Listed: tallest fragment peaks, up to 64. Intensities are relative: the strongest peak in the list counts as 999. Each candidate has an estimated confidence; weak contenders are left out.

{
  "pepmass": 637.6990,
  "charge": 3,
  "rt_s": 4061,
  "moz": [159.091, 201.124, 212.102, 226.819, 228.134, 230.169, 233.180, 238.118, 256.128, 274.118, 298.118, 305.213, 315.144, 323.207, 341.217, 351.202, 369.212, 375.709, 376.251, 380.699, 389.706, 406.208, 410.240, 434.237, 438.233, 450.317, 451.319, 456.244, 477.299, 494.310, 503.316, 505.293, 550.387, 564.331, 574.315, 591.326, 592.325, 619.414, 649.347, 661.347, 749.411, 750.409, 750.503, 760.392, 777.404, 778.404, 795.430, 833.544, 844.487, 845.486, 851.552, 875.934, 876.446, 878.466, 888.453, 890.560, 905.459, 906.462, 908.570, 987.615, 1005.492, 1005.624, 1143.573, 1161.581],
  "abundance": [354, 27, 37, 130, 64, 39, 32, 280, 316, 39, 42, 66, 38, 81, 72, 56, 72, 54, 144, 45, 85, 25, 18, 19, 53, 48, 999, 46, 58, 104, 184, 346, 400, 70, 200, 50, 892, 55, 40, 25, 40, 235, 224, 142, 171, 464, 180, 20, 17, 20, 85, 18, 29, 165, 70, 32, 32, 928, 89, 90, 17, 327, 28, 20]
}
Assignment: (+304.21)-AESWQPGTLSVK(+304.21) [near certain, 99%]
Modified residues: a TMTpro tag on the N-terminus and a TMTpro tag on K12
Calculated mass: 1910.0759 Da
Matched intensity: 83%
Bond coverage: 10 of 11
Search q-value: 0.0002
Taxon: Bdellovibrio bacteriovorus
Observed mass: 1910.075 Da
Order taken from the database: L9-S10
Ions assigned: 159.09 -> imm(W), 201.12 -> internal LS, 238.12 -> internal PGT-H2O, 256.13 -> internal PGT, 274.12 -> internal SW, 305.21 -> cleaved tag, 315.14 -> internal WQ, 369.21 -> internal PGTL, 376.25 -> b1, 451.32 -> y1, 456.24 -> internal PGTLS, 477.30 -> a2, 494.31 -> y7-H2O(2+), 503.32 -> y7(2+), 505.29 -> b2, 550.39 -> y2, 564.33 -> a3, 574.32 -> b3-H2O, 592.33 -> b3, 619.41 -> y3-H2O, 750.41 -> a4, 750.50 -> y4, 760.39 -> b4-H2O, 778.40 -> b4, 833.54 -> y5-H2O, 851.55 -> y5, 878.47 -> a5, 888.45 -> b5-H2O, 890.56 -> y6-H2O, 906.46 -> b5, 908.57 -> y6, 987.62 -> y7-H2O, 1005.62 -> y7, 1143.57 -> b8-H2O, 1161.58 -> b8

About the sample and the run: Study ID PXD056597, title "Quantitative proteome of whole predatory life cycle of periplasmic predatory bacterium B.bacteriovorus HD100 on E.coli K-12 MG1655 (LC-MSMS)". The sample material stems from Bdellovibrio bacteriovorus HD100. Proteins were digested with trypsin. MS/MS acquired on Orbitrap Fusion Lumos.